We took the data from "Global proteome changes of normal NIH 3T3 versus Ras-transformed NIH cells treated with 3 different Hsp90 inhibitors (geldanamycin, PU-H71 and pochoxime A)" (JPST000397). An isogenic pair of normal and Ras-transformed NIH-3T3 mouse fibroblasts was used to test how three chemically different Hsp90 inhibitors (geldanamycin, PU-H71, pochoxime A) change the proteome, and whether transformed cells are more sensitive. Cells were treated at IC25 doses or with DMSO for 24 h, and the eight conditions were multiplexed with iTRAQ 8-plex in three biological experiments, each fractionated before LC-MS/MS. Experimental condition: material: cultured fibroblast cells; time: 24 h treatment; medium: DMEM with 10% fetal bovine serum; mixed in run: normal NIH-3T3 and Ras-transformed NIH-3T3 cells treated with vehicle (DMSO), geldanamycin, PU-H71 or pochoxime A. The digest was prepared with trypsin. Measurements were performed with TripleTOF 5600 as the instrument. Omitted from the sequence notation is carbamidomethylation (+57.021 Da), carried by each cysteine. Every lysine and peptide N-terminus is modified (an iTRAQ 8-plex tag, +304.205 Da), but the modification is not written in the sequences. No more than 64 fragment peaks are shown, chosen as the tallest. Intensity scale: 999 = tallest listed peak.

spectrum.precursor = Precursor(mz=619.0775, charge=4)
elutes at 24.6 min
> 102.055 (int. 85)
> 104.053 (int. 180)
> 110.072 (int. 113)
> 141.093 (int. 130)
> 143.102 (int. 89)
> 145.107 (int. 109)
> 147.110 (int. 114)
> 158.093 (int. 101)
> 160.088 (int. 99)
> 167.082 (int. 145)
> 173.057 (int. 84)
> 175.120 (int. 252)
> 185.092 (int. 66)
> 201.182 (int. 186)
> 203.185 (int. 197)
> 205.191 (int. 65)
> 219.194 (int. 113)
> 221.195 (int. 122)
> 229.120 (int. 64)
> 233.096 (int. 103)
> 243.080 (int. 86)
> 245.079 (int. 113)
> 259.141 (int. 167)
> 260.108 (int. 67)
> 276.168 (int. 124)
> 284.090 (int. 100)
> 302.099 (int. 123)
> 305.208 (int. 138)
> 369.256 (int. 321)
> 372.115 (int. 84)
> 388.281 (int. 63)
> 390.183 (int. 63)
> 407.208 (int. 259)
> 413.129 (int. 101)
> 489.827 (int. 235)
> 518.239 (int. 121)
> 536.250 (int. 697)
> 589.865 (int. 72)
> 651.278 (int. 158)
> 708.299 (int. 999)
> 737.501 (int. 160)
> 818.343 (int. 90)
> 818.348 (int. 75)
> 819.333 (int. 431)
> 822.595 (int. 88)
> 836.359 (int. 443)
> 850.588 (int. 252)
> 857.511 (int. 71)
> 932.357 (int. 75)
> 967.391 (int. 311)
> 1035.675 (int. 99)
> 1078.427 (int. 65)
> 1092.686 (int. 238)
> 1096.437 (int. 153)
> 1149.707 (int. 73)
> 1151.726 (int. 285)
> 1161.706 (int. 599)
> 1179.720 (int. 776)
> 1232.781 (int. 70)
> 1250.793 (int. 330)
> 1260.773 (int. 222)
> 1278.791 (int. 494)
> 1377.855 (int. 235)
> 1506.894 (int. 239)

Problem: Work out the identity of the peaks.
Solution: 102.055 = imm E; 104.053 = imm M; 158.093 = y1-NH3+; 175.120 = y1+; 233.096 = int. MT; 259.141 = y2-NH3+; 276.168 = y2+; 305.208 = cleaved tag; 369.256 = b1++; 390.183 = y3-NH3+; 407.208 = y3+; 489.827 = b3++; 518.239 = y4-H2O+; 536.250 = y4+; 651.278 = y5+; 708.299 = y6+; 737.501 = b1+; 818.348 = y7-H2O+; 819.333 = y7-NH3+; 822.595 = a2+; 836.359 = y7+; 850.588 = b2+; 967.391 = y8+; 1035.675 = b4+; 1078.427 = y9-H2O+; 1092.686 = b5+; 1096.437 = y9+; 1151.726 = a6+; 1161.706 = b6-H2O+; 1179.720 = b6+; 1250.793 = a7+; 1260.773 = b7-H2O+; 1278.791 = b7+; 1377.855 = b8+; 1506.894 = b9+

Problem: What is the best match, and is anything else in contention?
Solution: KIQGGSVVEMQGDEMTR, 0.99

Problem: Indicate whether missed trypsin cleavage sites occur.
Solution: 1 in total, after K1.

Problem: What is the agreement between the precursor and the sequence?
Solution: The mass error is -4.7 ppm, as the calculated m/z is 619.0804.

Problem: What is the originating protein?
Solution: Isocitrate dehydrogenase [NADP] cytoplasmic (Idh1, O88844), residues 4 to 20.